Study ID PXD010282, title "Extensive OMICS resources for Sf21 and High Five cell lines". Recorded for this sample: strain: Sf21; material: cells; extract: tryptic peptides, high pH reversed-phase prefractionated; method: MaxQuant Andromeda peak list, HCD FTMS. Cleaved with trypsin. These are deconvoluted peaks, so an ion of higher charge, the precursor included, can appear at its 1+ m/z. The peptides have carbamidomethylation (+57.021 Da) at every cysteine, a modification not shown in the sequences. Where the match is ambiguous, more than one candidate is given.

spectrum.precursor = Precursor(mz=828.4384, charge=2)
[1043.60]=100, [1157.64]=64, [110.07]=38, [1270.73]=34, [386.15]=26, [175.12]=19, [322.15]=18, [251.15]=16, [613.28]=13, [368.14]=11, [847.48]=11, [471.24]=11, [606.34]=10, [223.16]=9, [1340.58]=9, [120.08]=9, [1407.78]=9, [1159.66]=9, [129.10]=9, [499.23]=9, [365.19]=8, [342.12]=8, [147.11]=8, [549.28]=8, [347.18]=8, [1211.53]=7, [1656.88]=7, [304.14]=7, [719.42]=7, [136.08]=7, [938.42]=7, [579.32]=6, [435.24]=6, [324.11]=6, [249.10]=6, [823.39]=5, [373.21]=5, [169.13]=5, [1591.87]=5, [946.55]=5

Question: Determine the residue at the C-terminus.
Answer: Arginine, R.

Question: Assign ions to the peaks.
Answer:
* 175.12 = y1 +R
* 606.34 = y5
* 719.42 = y6 +I
* 847.48 = y7 +Q
* 946.55 = y8 +V
* 1043.60 = y9 +P
* 1157.64 = y10 +N
* 579.32 = y10++
* 1270.73 = y11 +L
* 1407.78 = y12 +H
* 386.15 = b3 +M(ox)TH
* 499.23 = b4 +L
* 613.28 = b5 +N
* 322.15 = b3-CH4SO
* 368.14 = b3-H2O
* 435.24 = b4-CH4SO
* 549.28 = b5-CH4SO
* 471.24 = a4
* 223.16 = int. HL-CO
* 251.15 = int. HL
* 365.19 = int. HLN
* 110.07 = imm. H
* 120.08 = imm. F

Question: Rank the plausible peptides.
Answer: M(ox)THLNPVQIANFVR
Match probability: 0.99

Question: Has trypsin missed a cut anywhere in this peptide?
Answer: No site was missed.